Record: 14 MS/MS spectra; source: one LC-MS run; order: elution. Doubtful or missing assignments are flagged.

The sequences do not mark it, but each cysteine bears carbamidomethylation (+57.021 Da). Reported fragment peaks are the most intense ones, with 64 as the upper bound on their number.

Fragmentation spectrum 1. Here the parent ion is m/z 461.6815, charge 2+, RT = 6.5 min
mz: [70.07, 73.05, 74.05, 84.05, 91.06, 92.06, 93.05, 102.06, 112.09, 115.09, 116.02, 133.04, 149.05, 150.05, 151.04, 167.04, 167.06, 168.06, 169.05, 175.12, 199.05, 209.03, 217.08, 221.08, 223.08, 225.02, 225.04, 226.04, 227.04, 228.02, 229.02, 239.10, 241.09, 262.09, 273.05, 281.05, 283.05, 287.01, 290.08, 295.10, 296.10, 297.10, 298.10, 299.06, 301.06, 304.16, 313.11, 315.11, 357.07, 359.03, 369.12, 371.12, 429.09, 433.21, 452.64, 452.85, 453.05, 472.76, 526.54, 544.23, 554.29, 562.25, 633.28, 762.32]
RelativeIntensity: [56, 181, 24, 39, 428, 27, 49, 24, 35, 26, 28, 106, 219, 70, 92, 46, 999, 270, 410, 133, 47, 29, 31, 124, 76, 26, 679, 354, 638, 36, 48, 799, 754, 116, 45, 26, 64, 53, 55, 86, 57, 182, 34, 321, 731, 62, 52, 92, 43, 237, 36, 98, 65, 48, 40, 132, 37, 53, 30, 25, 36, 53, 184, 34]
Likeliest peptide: CEAEEER, 90%
Bond coverage: 6 of 6
Matched peaks:
m/z 633.28: y5+
m/z 175.12: y1+
m/z 262.09: a2+
m/z 133.04: a1+
m/z 304.16: y2+
m/z 290.08: b2+
m/z 562.25: y4+
m/z 433.21: y3+
m/z 84.05: imm. E-H2O
m/z 112.09: imm. R-NH3
m/z 762.32: y6+
m/z 544.23: y4-H2O+
m/z 102.06: imm. E

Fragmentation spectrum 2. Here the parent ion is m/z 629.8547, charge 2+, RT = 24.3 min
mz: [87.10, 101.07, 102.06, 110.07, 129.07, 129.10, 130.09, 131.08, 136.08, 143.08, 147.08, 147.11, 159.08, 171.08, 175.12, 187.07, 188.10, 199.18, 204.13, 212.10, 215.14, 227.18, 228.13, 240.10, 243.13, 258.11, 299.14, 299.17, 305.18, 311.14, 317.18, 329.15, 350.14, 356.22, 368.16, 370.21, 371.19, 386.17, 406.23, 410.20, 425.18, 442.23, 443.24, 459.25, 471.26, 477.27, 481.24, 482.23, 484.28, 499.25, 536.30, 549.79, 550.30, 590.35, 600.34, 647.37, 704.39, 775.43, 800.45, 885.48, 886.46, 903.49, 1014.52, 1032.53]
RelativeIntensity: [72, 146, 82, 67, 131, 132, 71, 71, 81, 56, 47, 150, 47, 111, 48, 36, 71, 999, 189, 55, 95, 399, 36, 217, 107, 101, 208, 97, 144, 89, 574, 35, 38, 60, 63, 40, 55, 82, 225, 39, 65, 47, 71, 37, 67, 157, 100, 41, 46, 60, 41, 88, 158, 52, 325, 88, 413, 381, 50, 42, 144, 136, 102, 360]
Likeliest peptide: IIEQAGGLATTGK, 99%
Bond coverage: 11 of 12
Matched peaks:
m/z 199.18: a2+
m/z 704.39: y8+
m/z 227.18: b2+
m/z 775.43: y9+
m/z 1032.53: y11+
m/z 406.23: y4+
m/z 240.10: int EQ-H2O
m/z 204.13: y2+
m/z 477.27: y5+
m/z 147.11: y1+
m/z 101.07: imm. Q
m/z 305.18: y3+
m/z 886.46: y10-NH3+
m/z 903.49: y10+
m/z 129.10: y1-H2O+
m/z 129.07: int AG
m/z 243.13: int IE
m/z 1014.52: y11-H2O+
m/z 258.11: int EQ
m/z 299.17: int AGGL
m/z 215.14: int IE-CO
m/z 311.14: int EQA-H2O
m/z 647.37: y7+
m/z 102.06: imm. E
m/z 386.17: int EQAG
m/z 131.08: int TG-CO
m/z 443.24: y10-H2O++
m/z 130.09: y1-NH3+
m/z 356.22: b3+
m/z 371.19: int IEQ
m/z 590.35: y6+
m/z 442.23: int IEQA
m/z 159.08: int TG
m/z 484.28: b4+
m/z 885.48: y10-H2O+
m/z 459.25: y5-H2O+
m/z 228.13: int GGL
m/z 329.15: int EQA

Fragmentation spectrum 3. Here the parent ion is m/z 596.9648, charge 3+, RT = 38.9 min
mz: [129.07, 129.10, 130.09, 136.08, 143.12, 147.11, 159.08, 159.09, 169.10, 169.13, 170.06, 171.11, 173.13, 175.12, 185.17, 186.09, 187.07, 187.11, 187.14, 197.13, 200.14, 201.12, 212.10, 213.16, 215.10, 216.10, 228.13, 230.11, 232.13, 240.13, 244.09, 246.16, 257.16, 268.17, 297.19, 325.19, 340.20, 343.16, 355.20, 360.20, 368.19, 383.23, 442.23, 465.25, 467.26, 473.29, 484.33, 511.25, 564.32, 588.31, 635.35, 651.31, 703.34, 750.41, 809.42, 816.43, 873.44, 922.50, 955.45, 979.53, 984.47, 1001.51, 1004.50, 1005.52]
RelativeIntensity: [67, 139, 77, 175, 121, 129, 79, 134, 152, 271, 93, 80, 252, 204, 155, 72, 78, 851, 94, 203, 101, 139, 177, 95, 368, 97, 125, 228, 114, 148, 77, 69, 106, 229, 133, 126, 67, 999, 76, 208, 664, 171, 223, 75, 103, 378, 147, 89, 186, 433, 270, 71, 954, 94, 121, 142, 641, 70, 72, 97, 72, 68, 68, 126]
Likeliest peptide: AGTIGEGTTQGLDDLNAR, 99%
Bond coverage: 11 of 17
Matched peaks:
m/z 343.16: int DLN
m/z 703.34: y6+
m/z 873.44: y8+
m/z 588.31: y5+
m/z 473.29: y4+
m/z 230.11: b3+
m/z 360.20: y3+
m/z 175.12: y1+
m/z 212.10: b3-H2O+
m/z 816.43: y7+
m/z 325.19: b4-H2O+
m/z 511.25: b6-H2O+
m/z 244.09: int GEG
m/z 955.45: b11-H2O+
m/z 984.47: y9-NH3+
m/z 246.16: y2+
m/z 1001.51: y9+
m/z 129.07: b2+

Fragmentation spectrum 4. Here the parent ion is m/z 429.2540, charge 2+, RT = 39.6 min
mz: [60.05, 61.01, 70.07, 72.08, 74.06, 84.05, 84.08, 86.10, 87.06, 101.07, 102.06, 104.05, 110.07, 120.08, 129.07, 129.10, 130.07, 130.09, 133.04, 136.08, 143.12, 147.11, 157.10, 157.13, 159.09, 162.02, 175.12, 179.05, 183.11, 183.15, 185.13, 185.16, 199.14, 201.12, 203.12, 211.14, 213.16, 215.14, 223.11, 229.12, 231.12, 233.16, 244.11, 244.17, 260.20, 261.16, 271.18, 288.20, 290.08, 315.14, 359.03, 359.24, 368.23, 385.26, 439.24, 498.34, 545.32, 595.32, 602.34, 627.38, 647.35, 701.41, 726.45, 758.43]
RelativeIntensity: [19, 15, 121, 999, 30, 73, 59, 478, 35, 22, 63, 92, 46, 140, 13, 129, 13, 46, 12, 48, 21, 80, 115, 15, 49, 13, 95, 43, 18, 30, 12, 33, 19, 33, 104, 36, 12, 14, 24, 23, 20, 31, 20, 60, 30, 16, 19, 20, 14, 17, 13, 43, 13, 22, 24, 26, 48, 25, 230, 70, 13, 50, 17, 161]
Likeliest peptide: VGVGWAIR, 99%
Bond coverage: 7 of 7
Matched peaks:
m/z 72.08: imm. V
m/z 86.10: imm. L/I
m/z 602.34: y5+
m/z 758.43: y7+
m/z 129.10: a2+
m/z 157.10: b2+
m/z 175.12: y1+
m/z 701.41: y6+
m/z 159.09: imm. W
m/z 545.32: y4+
m/z 359.24: y3+
m/z 244.11: int GW
m/z 288.20: y2+
m/z 271.18: y2-NH3+
m/z 157.13: int AI-CO
m/z 185.13: int AI

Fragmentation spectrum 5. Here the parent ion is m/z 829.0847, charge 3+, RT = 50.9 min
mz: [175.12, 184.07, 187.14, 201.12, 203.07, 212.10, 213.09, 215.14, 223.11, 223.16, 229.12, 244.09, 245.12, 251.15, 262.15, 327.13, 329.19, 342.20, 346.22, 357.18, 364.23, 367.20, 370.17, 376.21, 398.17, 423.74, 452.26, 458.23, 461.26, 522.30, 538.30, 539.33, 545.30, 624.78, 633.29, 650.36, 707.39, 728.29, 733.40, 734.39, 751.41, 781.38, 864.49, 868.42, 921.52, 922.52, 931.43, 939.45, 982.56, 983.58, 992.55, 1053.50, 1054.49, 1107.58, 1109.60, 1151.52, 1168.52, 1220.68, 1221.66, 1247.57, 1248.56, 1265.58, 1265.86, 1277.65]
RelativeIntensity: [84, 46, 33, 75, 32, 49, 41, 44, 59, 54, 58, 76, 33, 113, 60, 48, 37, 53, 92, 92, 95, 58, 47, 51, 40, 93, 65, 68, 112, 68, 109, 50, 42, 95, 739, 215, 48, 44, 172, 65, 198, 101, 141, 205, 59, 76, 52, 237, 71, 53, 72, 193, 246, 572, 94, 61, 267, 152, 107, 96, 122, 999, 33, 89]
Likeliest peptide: HLISAQTLGADIPN[+0.9840]NASNEYISR, 55%; alternatively HLISAQTLGADIPNN[+0.9840]ASNEYISR, 45%
The doubt is over which residue is modified.
Matched peaks, assuming the first:
m/z 1265.58: y11+
m/z 633.29: y11++
m/z 1107.58: b11+
m/z 1168.52: y10+
m/z 939.45: y8+
m/z 650.36: b6+
m/z 868.42: y7+
m/z 751.41: b7+
m/z 1053.50: y9+
m/z 733.40: b7-H2O+
m/z 864.49: b8+
m/z 1248.56: y11-NH3+
m/z 251.15: b2+
m/z 461.26: b9++
m/z 538.30: y4+
m/z 781.38: y6+
m/z 1247.57: y11-H2O+
m/z 364.23: b3+
m/z 624.78: y11-NH3++
m/z 423.74: b8-H2O++
m/z 357.18: int LGAD
m/z 346.22: b3-H2O+
m/z 175.12: y1+
m/z 244.09: int NE
m/z 201.12: int IS
m/z 992.55: b10+
m/z 522.30: b5+
m/z 452.26: b9-H2O++
m/z 262.15: y2+
m/z 921.52: b9+
m/z 229.12: int DI
m/z 367.20: b7-H2O++
m/z 223.16: a2+
m/z 376.21: b7++
m/z 327.13: int PN[+0.9840]N
m/z 215.14: int TL
m/z 213.09: int PN[+0.9840]
m/z 398.17: int PN[+0.9840]NA
m/z 187.14: int TL-CO
m/z 245.12: y2-NH3+

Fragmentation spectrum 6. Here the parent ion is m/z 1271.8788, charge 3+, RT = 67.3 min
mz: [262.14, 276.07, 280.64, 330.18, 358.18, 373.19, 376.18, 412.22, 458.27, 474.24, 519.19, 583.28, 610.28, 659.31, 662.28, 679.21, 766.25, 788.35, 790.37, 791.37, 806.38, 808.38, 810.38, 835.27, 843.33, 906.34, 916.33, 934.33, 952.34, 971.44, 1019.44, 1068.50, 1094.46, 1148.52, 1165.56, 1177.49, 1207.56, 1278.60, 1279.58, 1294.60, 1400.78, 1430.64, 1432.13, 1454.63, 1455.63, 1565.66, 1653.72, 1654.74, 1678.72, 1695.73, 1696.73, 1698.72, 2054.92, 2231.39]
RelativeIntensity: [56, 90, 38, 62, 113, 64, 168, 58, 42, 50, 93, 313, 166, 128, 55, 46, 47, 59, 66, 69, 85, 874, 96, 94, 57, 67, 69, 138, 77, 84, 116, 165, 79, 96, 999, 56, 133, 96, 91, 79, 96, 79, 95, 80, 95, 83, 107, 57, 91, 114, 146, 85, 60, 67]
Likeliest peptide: SGVCDCSSVPQFTGQFCQLAQCEPPYPTSFNDK as its M+2 isotope, 90%
Bond coverage: 15 of 32
Matched peaks:
m/z 1165.56: y10+
m/z 808.38: y7+
m/z 583.28: y10++
m/z 376.18: y3+
m/z 610.28: y5+
m/z 1068.50: y9+
m/z 934.33: b9-H2O+
m/z 659.31: int PQFTGQ
m/z 1019.44: y17-NH3++
m/z 1695.73: y29-H2O++
m/z 358.18: y3-H2O+
m/z 1653.72: y14+
m/z 1148.52: y10-NH3+
m/z 1455.63: y12+ iso1
m/z 835.27: b8-H2O+
m/z 519.19: b5+
m/z 276.07: int CD
m/z 971.44: y8+
m/z 1565.66: y13-NH3+
m/z 1454.63: y12+
m/z 1294.60: y11+
m/z 1430.64: y24++
m/z 952.34: b9+
m/z 791.37: y7-NH3+
m/z 790.37: y7-H2O+
m/z 373.19: int PQF
m/z 2054.92: y17+
m/z 412.22: int SVPQ
m/z 262.14: y2+
m/z 662.28: int PTSFND
m/z 474.24: int PQFT
m/z 766.25: b7+
m/z 679.21: b6+

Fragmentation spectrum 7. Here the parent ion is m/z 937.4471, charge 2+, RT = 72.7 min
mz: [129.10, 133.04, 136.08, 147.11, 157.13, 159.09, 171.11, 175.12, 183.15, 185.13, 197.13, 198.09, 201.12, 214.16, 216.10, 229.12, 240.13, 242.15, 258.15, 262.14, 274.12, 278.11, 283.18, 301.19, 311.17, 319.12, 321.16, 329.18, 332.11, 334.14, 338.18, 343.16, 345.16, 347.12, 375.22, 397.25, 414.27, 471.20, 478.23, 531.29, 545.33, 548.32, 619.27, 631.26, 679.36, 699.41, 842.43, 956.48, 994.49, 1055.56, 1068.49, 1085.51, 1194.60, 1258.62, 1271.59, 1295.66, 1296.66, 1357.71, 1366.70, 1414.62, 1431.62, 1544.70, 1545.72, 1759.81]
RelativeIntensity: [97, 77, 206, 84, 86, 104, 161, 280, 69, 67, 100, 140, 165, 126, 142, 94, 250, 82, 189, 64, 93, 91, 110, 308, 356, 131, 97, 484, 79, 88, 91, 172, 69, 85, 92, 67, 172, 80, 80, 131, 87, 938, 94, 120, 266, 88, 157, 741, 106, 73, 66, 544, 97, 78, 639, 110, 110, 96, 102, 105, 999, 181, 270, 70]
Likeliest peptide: IGSAICWENYMPLYR as its M+1 isotope, 99%
Bond coverage: 12 of 14
Matched peaks:
m/z 1431.62: y10+
m/z 548.32: y4+
m/z 1271.59: y9+
m/z 1085.51: y8+
m/z 329.18: b4+
m/z 311.17: b4-H2O+
m/z 301.19: a4+
m/z 175.12: y1+
m/z 679.36: y5+
m/z 240.13: b3-H2O+
m/z 136.08: imm. Y
m/z 258.15: b3+
m/z 1544.70: y11+
m/z 171.11: b2+
m/z 842.43: y6+
m/z 216.10: int GSA
m/z 198.09: int GSA-H2O
m/z 531.29: y4-NH3+
m/z 319.12: int CW-CO
m/z 159.09: imm. W
m/z 321.16: y2-NH3+
m/z 274.12: int IC
m/z 338.18: y2+
m/z 278.11: int NY
m/z 157.13: int AI-CO
m/z 347.12: int CW
m/z 133.04: imm. C(cam)
m/z 1759.81: y14+
m/z 345.16: int AIC
m/z 185.13: int AI
m/z 1068.49: y8-NH3+

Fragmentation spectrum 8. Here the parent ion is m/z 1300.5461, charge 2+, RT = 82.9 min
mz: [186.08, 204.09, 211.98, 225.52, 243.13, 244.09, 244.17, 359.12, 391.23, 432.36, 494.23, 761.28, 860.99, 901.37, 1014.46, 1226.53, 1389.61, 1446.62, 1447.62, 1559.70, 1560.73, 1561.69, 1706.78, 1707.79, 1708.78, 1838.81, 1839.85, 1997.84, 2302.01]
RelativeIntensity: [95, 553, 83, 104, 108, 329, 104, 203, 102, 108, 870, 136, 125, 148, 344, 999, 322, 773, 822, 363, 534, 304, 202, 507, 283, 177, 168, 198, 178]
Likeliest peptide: NEDLECMFLGYPDLEYDGFDR as its M+2 isotope, 99%
Bond coverage: 12 of 20
Matched peaks:
m/z 1226.53: y10+
m/z 494.23: y4+
m/z 1447.62: y12+ iso1
m/z 1446.62: y12+
m/z 1707.79: y14+ iso1
m/z 1559.70: y13+
m/z 1014.46: y8+
m/z 244.09: b2+
m/z 1389.61: y11+
m/z 359.12: b3+
m/z 1706.78: y14+
m/z 1997.84: y16+
m/z 901.37: y7+
m/z 761.28: b6+
m/z 243.13: int LE

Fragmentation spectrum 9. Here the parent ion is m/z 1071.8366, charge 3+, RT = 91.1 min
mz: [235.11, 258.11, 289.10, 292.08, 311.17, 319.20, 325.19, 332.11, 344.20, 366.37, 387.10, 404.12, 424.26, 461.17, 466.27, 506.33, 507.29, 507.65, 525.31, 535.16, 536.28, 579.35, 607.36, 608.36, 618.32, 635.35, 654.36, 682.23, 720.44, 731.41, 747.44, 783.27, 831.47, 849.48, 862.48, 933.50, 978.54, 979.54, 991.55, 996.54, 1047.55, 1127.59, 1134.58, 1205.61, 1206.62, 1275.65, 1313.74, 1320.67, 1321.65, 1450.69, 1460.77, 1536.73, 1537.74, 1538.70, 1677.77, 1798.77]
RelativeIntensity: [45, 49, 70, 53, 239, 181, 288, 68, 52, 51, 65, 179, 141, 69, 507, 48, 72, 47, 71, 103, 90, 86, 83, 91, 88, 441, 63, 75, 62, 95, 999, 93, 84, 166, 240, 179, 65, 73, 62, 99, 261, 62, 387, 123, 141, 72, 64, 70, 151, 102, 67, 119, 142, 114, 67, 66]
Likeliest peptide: PNLPNVLTFMCQDFSEDASNADPAIFTAK, 99%
Bond coverage: 17 of 28
Matched peaks:
m/z 747.44: y7+
m/z 466.27: y4+
m/z 635.35: b6+
m/z 1134.58: y11+
m/z 325.19: b3+
m/z 1047.55: y10+
m/z 862.48: y8+
m/z 311.17: int PNV
m/z 319.20: y3+
m/z 933.50: y9+
m/z 404.12: int CQD
m/z 849.48: b8+
m/z 1537.74: y15+ iso1
m/z 424.26: int LPNV
m/z 1206.62: y12+ iso1
m/z 1205.61: y12+
m/z 1536.73: y15+
m/z 535.16: int MCQD
m/z 996.54: b9+
m/z 731.41: b7-NH3+
m/z 536.28: b5+
m/z 618.32: b6-NH3+
m/z 579.35: y5+
m/z 831.47: b8-H2O+
m/z 607.36: a6+
m/z 979.54: b9-NH3+
m/z 525.31: int PNVLT
m/z 1320.67: y13+
m/z 289.10: int CQ
m/z 332.11: int SED
m/z 1677.77: b14+
m/z 978.54: b9-H2O+
m/z 1127.59: b10+
m/z 292.08: int MC
m/z 235.11: int FS

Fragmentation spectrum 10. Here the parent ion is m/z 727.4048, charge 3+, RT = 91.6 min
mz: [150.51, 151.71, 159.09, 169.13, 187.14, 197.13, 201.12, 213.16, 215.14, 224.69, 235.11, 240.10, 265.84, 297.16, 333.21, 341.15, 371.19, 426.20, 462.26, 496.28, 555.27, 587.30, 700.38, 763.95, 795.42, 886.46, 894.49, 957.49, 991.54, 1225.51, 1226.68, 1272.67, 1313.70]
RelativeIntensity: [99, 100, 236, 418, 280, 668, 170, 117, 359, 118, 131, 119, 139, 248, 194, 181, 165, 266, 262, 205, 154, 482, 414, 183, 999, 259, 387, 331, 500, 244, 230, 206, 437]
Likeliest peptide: ITIPAQELSGLVAWIHMATK as its M+1 isotope, 90%
Bond coverage: 7 of 19
Matched peaks:
m/z 197.13: b2-H2O+
m/z 587.30: y5+
m/z 1313.70: y12+
m/z 700.38: y6+
m/z 215.14: b2+
m/z 957.49: y8+
m/z 187.14: a2+
m/z 426.20: int PAQE
m/z 886.46: y7+
m/z 297.16: int PAQ
m/z 159.09: imm. W
m/z 1226.68: y11+
m/z 371.19: int QEL

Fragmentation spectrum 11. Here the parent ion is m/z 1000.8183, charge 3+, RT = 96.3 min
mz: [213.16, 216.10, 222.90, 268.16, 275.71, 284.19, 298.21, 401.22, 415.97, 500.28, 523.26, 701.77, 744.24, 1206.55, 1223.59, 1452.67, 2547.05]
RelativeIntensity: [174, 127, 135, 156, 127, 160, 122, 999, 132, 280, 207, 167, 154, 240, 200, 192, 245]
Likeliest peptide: VLVFEDSYNGVLSALDAGMQCVMVPER as its M+1 isotope, 60%
Matched peaks:
m/z 401.22: y3+
m/z 500.28: y4+
m/z 1206.55: y10+
m/z 1223.59: b11+
m/z 213.16: b2+

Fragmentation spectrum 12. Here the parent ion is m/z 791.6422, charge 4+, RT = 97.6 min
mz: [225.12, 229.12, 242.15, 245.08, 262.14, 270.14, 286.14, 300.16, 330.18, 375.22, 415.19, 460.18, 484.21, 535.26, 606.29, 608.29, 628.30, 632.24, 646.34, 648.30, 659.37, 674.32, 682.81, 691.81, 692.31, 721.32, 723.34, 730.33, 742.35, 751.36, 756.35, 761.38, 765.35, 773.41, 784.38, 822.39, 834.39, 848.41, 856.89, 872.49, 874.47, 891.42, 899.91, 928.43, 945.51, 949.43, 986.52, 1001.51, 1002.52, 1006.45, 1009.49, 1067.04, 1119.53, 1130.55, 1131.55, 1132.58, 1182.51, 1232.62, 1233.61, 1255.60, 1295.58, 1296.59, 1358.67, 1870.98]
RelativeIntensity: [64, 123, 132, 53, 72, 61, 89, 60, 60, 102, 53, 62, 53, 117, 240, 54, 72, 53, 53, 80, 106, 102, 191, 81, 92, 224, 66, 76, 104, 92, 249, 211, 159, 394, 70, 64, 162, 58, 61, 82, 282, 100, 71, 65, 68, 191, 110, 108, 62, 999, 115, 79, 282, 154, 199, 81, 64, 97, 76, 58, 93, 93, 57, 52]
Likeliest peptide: LADDSAAAESHNISFLSSLLLGDIDACLDK as its M+2 isotope, 99%
Bond coverage: 17 of 29
Matched peaks:
m/z 1006.45: y9+
m/z 773.41: y21+++
m/z 1119.53: y10+
m/z 756.35: b15-H2O++
m/z 606.29: y5+
m/z 721.32: y6+
m/z 682.81: b14-H2O++
m/z 949.43: y8+
m/z 834.39: y7+
m/z 765.35: b15++
m/z 229.12: int DI
m/z 535.26: y4+
m/z 375.22: y3+
m/z 1232.62: y11+
m/z 1296.59: b13+ iso1
m/z 1295.58: b13+
m/z 692.31: b14++ iso1
m/z 286.14: int LGD
m/z 691.81: b14++
m/z 648.30: b13++
m/z 262.14: y2+
m/z 899.91: b18-H2O++
m/z 1182.51: b12+
m/z 856.89: b17-NH3++
m/z 300.16: b3+
m/z 608.29: y11-NH3++
m/z 484.21: b5-H2O+
m/z 415.19: b4+

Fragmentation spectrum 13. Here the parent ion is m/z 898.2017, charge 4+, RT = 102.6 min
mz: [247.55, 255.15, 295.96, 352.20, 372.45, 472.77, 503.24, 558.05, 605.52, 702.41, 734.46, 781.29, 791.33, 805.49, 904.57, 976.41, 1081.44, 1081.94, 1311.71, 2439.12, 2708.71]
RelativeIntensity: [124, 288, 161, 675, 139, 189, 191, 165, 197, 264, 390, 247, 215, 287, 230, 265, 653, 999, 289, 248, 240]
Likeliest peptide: YSHIDM[+15.9949]GGCSGDHPSVSFPNPLVTLVAGLVLPHV as its M+1 isotope, 45%; alternatively YSHIDMGGCSGDHP[+15.9949]SVSFPNPLVTLVAGLVLPHV as its M+1 isotope, 5%; alternatively YSHIDMGGCSGDHPSVSFP[+15.9949]NPLVTLVAGLVLPHV as its M+1 isotope, 5%
The doubt is over which residue is modified.
Matched peaks, assuming the first:
m/z 1081.94: b20++ iso1
m/z 352.20: y3+
m/z 1081.44: b20++
m/z 734.46: y7+
m/z 255.15: y2+
m/z 805.49: y8+
m/z 904.57: y9+
m/z 791.33: b22+++

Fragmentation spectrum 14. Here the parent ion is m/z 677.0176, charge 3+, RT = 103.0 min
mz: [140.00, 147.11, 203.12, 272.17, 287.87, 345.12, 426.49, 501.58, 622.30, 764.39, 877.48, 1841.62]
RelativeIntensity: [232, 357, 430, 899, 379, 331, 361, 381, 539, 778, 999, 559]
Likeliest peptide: FMETLMVDALINAGDFLK as its M+1 isotope, 60%
Matched peaks:
m/z 877.48: y8+
m/z 764.39: y7+
m/z 622.30: b5+
m/z 147.11: y1+

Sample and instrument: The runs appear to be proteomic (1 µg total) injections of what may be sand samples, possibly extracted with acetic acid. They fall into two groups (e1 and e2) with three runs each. The protein sample was treated with trypsin for digestion. Fragmentation = HCD.